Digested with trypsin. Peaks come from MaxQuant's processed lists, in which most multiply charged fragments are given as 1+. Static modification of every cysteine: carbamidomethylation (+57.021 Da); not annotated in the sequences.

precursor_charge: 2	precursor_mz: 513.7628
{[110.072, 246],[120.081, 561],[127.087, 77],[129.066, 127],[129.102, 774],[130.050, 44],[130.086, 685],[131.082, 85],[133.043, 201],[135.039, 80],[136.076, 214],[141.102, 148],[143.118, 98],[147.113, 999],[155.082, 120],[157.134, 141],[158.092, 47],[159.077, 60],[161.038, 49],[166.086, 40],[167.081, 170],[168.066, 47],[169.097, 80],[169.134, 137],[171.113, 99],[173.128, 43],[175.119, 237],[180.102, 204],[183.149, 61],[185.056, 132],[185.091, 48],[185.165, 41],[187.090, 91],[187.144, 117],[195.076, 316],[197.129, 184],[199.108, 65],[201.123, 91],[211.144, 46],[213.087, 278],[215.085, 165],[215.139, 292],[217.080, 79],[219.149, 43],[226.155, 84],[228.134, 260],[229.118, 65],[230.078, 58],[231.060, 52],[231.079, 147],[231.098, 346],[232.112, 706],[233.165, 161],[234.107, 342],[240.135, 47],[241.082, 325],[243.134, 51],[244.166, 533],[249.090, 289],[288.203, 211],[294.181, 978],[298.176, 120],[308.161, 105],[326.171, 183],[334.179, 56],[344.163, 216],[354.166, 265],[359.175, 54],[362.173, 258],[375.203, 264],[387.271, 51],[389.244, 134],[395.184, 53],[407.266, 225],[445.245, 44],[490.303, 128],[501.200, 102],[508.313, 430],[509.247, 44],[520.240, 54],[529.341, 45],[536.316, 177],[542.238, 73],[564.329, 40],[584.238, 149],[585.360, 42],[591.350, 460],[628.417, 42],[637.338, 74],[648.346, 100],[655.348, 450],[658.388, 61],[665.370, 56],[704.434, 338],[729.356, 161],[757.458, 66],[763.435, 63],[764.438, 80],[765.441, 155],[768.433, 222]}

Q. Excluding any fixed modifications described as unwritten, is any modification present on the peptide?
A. Yes, the peptide carries oxidation on M4.

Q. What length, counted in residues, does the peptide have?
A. Length: 8 residues.

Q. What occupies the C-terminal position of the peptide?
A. K (lysine).

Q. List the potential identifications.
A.
- EEIM[Oxidation]TLFK, 99%

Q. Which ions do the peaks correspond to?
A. 147.113 -> y1, 294.181 -> y2, 407.266 -> y3, 508.313 -> y4, 655.348 -> y5, 768.433 -> y6, 129.102 -> y1-H2O, 130.086 -> y1-NH3, 490.303 -> y4-H2O, 591.350 -> y5-CH4SO, 637.338 -> y5-H2O, 704.434 -> y6-CH4SO, 241.082 -> b2-H2O, 354.166 -> b3-H2O, 501.200 -> b4-H2O, 231.098 -> a2, 344.163 -> internal IM[Oxidation]T-H2O, 362.173 -> internal IM[Oxidation]T, 509.247 -> internal M[Oxidation]TLF, 120.081 -> imm F

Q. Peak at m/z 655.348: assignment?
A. The ion y5 accounts for m/z 655.348: the last 5 residues (MTLFK), charge 1+.